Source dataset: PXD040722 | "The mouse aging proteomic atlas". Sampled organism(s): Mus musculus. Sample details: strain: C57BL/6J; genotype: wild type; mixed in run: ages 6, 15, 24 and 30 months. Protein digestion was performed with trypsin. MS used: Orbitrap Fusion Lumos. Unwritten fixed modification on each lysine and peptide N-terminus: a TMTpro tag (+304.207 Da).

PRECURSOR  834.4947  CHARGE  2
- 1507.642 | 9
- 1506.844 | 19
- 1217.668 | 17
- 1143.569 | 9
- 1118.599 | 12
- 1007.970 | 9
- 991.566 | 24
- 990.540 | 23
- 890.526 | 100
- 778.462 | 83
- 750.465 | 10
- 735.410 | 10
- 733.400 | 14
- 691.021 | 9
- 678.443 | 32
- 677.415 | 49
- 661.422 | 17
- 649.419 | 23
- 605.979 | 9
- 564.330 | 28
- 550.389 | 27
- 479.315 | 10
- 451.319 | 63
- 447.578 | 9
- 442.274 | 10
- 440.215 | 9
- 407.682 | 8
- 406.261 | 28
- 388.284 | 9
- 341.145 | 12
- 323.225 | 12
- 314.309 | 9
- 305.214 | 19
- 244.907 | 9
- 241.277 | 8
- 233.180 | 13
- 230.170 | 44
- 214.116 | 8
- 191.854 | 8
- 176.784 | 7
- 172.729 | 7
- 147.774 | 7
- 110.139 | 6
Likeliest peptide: TTGLTPDQVK
Confidence: very strong, 99%
Formula: C61[13C]14H128N14[15N]4O23
Matched intensity: 69%
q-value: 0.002
Protein match: Sarcoplasmic/endoplasmic reticulum calcium ATPase 1 (Atp2a1, Q8R429)
Location: 21-30
Protein's organism: Mus musculus
Neutral mass: 1666.975 Da
Peptide ends: one end was not made by the enzyme
Residues the ladder does not order: T2-G3, P6-D7
Fragment matches: 305.21 cleaved tag, 341.15 int(PDQ), 406.26 b1+, 440.22 int(PDQV), 451.32 y1+, 479.32 a2+, 550.39 y2+, 564.33 b3+, 649.42 a4+, 661.42 y3-NH3+, 677.42 b4+, 678.44 y3+, 750.47 a5+, 778.46 b5+, 890.53 y5+, 990.54 b7+, 991.57 y6+, 1118.60 b8+, 1217.67 b9+